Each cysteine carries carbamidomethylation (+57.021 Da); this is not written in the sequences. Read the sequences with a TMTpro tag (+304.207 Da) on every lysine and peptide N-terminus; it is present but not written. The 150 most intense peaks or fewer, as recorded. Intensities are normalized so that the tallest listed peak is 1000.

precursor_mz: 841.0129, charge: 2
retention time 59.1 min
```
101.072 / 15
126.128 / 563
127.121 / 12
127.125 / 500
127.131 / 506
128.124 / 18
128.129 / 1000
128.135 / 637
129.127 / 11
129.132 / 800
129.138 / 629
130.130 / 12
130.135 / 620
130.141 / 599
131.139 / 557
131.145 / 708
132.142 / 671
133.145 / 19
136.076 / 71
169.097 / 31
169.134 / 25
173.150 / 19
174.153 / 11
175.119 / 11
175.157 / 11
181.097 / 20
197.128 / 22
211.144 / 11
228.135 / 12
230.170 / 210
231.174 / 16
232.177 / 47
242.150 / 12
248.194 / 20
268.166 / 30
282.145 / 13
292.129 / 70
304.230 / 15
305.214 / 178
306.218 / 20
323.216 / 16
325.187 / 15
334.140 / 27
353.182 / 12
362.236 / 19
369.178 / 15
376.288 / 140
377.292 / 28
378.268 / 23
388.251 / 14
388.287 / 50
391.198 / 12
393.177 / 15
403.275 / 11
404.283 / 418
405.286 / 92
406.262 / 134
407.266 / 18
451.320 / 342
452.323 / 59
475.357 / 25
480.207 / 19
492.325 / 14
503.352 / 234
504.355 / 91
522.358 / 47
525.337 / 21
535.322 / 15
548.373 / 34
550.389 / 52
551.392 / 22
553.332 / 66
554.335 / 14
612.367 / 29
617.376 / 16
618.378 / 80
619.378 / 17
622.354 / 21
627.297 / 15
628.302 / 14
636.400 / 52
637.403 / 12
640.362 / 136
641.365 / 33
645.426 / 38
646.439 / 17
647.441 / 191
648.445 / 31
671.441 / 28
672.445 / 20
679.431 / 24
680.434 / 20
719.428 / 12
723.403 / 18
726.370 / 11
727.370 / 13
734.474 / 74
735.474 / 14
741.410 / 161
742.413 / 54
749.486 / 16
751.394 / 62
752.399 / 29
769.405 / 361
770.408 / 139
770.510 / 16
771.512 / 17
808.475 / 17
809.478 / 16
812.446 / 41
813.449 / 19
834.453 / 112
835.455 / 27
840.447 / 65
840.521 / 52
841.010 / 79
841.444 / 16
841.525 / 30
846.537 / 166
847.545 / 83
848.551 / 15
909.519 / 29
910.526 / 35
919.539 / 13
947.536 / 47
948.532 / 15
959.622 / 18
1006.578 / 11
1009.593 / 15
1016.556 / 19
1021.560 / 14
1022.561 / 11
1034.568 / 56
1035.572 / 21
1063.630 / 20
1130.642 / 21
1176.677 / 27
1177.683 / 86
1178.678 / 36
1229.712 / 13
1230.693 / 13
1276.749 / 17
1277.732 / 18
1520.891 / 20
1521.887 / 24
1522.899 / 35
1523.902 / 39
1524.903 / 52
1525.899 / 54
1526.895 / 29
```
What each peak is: y(1) +K (451.32) | y(2) +V (550.39) | y(3) +P (647.44) | y(4) +S (734.47) | y(7) +TDL (1063.63) | y(9) +VD (1277.73) | b(1) +V (404.28) | b(2) +V (503.35) | b(3) +D (618.38) | b(4) +T (719.43) | b(5) +D (834.45) | b(6) +L (947.54) | b(7) +S (1034.57) | b(9) +PV (1230.69) | b(7)-H2O (1016.56) | a(1) (376.29) | a(2) (475.36) | a(6) (919.54) | a(7) (1006.58) | prec^2 (841.01) | tag ion (305.21) | reporter (126.13) | reporter (127.12) | reporter (127.13) | reporter (127.13) | reporter (128.12) | reporter (128.13) | reporter (128.14) | reporter (129.13) | reporter (129.13) | reporter (129.14) | reporter (130.13) | reporter (130.14) | reporter (130.14) | reporter (131.14) | reporter (131.15) | reporter (132.14) | reporter (133.15) | tag ion isotope (306.22) | a(1) isotope (377.29) | b(1) isotope (405.29) | y(1) isotope (452.32) | b(2) isotope (504.36) | y(2) isotope (551.39) | b(3) isotope (619.38) | y(3) isotope (648.45) | y(4) isotope (735.47) | b(5) isotope (835.46) | b(6) isotope (948.53) | b(7) isotope (1035.57)
Potential peptides:
1. VVDTDLSPVK, probability 90%
Mods: only the fixed ones | Calculated mass: 1679.9955 Da | Precursor mass error: +9.4 ppm | Explained intensity: 73% | Backbone bonds with an ion: 9 of 9 | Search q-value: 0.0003 | Order not fixed by the main ion series: none
Probable co-eluting peptide: VVPAVTEEVK (2+, m/z 840.02): b(4) (671.44) | y(3) (679.43) | b(5) (770.51) | y(4) (808.48) | y(5) (909.52) | y(8) (1176.68)

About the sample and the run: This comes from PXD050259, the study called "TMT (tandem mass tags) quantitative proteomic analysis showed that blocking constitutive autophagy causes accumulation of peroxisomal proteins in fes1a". Sample: Arabidopsis thaliana. Recorded for this sample: material: seedlings; medium: MS solid medium. Enzymatic digestion was performed using trypsin. The fragmentation method was HCD, and the measurements were made on Q Exactive HF.